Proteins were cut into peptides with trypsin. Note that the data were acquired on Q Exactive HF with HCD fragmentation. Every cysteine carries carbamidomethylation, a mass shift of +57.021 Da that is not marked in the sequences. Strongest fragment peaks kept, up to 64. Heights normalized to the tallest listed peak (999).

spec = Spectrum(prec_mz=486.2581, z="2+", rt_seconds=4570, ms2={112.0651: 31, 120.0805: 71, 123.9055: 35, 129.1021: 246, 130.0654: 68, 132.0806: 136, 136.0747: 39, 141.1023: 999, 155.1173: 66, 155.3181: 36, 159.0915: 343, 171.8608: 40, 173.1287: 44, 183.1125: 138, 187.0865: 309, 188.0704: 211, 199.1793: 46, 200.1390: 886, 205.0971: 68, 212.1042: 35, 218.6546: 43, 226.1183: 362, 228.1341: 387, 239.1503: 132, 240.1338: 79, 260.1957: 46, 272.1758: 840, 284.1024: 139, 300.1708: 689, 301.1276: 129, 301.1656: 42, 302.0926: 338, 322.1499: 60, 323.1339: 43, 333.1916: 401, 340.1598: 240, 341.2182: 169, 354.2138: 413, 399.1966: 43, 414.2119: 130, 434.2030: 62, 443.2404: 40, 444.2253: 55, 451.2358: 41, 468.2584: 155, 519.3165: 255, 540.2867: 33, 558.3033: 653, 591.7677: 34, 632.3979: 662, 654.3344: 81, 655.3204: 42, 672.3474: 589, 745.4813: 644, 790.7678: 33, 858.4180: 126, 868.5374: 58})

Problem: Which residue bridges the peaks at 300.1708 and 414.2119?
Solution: Observed 114.0411, residue mass 114.0429, matched to asparagine (N).

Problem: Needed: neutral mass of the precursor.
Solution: It is 970.502 Da, since (m/z − 1.00728) × 2 gives that value.

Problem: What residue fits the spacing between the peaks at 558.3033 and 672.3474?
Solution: The step is 114.0441; asparagine (N) has residue mass 114.0429 and matches it.

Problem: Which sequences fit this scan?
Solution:
  LWNPQKW, 99%

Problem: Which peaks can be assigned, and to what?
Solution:
mz,ion
272.1758,a2
300.1708,b2
558.3033,y4
672.3474,y5
354.2138,int(PQK)
333.1916,y2
159.0915,Imm-W
187.0865,y1-H2O
340.1598,int(NPQ)
468.2584,int(NPQK)
414.2119,b3
858.4180,y6
205.0971,y1
444.2253,y3-NH3
655.3204,y5-NH3
443.2404,y3-H2O
Likely also present: NLIISTALK (2+, m/z 486.81): b2 228.1341, y2 260.1957, b3 341.2182, y5 519.3165, y6 632.3979, y7 745.4813